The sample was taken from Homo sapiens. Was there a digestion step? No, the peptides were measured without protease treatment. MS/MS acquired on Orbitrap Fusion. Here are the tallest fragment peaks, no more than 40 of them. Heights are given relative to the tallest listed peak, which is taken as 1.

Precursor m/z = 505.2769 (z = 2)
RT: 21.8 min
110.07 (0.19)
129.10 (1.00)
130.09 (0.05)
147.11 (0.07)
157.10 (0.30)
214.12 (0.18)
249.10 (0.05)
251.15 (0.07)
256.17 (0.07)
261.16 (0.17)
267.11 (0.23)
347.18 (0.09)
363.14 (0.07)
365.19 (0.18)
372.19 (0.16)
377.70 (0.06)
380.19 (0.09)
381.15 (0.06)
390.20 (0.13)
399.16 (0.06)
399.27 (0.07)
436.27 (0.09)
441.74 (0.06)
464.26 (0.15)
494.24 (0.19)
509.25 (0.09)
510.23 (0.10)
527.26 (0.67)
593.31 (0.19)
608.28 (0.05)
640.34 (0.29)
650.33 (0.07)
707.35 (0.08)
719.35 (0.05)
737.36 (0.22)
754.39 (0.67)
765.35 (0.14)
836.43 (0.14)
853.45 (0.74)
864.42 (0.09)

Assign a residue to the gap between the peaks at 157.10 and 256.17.
The peaks are 99.07 apart, matching valine (V) with residue mass 99.07.

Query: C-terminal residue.
Lysine, symbol K.

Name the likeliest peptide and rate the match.
* GVVNIHENK (0.99)

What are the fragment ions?
y1 147.11, y2 261.16, y3 390.20, y4 527.26, y5 640.34, y6 754.39, y6++ 377.70, y7 853.45, b2 157.10, b3 256.17, y1-NH3 130.09, y3-H2O 372.19, y4-H2O 509.25, y4-NH3 510.23, y6-NH3 737.36, y7-NH3 836.43, a2 129.10, internal VN 214.12, internal HE-H2O 249.10, internal IH 251.15, internal HE 267.11, internal HEN-H2O 363.14, internal NIH 365.19, internal IHE 380.19, internal HEN 381.15, internal VNIH 464.26, internal NIHE 494.24, immonium H 110.07

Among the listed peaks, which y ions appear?
y1, y2, y3, y4, y5, y6 and y7.

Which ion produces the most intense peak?
Assignment for m/z 129.10: a2, i.e. the first 2 residues (GV), charge 1+, minus CO.

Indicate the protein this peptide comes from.
Kelch domain-containing protein 10 (KLHDC10, Q6PID8), residues 382 to 390.

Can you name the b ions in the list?
b2 and b3.